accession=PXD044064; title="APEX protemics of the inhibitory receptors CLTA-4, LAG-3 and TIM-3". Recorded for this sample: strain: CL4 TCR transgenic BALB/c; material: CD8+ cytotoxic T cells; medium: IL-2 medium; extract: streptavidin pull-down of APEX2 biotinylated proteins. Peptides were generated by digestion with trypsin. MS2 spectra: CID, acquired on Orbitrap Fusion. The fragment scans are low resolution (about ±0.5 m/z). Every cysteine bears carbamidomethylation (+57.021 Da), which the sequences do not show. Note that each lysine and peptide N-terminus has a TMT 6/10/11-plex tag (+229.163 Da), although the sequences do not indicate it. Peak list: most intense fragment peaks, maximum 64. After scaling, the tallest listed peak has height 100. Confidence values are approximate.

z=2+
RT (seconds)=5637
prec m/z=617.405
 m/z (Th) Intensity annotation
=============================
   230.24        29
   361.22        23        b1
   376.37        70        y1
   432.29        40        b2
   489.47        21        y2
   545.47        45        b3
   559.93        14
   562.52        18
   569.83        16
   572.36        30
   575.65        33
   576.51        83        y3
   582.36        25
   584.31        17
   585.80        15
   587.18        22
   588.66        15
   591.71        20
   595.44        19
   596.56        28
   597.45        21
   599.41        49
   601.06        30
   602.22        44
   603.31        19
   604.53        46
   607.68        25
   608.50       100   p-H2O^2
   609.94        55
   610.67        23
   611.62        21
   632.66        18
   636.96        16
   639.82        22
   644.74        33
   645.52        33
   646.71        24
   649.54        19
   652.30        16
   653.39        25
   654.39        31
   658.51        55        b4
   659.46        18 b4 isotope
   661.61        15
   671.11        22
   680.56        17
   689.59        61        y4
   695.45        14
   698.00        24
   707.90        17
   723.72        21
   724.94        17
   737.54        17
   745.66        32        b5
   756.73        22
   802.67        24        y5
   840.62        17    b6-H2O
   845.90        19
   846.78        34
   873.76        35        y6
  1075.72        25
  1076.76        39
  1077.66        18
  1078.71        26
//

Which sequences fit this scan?
MALLSIK
Confidence: 0.99
Next best: none close

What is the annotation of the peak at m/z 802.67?
You are looking at y5 at m/z 802.67, which corresponds to the last 5 residues (LLSIK), charge 1+.

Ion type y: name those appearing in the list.
y1, y2, y3, y4, y5 and y6.

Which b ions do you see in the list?
b1, b2, b3, b4 and b5.